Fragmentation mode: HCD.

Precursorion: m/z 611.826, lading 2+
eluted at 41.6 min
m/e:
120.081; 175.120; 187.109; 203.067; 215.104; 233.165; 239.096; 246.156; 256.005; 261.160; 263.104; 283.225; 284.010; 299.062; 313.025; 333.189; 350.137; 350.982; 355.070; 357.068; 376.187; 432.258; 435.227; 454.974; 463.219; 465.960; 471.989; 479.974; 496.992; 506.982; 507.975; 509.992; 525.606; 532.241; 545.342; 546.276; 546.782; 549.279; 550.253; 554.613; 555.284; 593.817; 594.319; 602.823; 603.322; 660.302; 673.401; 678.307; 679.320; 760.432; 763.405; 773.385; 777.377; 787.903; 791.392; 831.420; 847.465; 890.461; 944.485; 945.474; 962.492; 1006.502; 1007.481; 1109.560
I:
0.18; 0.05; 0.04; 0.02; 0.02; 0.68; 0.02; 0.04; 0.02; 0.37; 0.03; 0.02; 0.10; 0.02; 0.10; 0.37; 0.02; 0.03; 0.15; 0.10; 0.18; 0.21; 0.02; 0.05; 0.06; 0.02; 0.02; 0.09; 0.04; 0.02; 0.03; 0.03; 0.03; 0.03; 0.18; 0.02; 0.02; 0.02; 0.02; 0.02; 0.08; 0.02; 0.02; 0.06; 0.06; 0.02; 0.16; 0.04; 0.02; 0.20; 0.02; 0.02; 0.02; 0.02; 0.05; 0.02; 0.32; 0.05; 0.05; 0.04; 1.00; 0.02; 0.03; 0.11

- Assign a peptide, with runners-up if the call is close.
  LFDSSQLVSAR, almost certain, 99%

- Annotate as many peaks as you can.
  imm. F: 120.081
y1: 175.120
VS internal: 187.109
DS internal: 203.067
a2: 233.165
y2: 246.156
b2: 261.160
FD internal: 263.104
y3: 333.189
FDS internal: 350.137
b3: 376.187
y4: 432.258
a4: 435.227
b4: 463.219
b5-H2O: 532.241
y5: 545.342
y10-H2O^2+: 546.276
y10-H2O^2+ isotope: 546.782
b5: 550.253
y10^2+: 555.284
prec-H2O^2+: 602.823
prec-H2O^2+ isotope: 603.322
b6-H2O: 660.302
y6: 673.401
b6: 678.307
y7: 760.432
a7: 763.405
b7-H2O: 773.385
b7: 791.392
y8: 847.465
b8: 890.461
y9-H2O: 944.485
y9-NH3: 945.474
y9: 962.492
y10: 1109.560

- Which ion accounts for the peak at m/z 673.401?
  The annotation at m/z 673.401 is y6, which stands for the last 6 residues (QLVSAR), charge 1+.

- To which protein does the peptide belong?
  Junction-mediating and -regulatory protein (JMY, Q8N9B5), residues 862 to 872.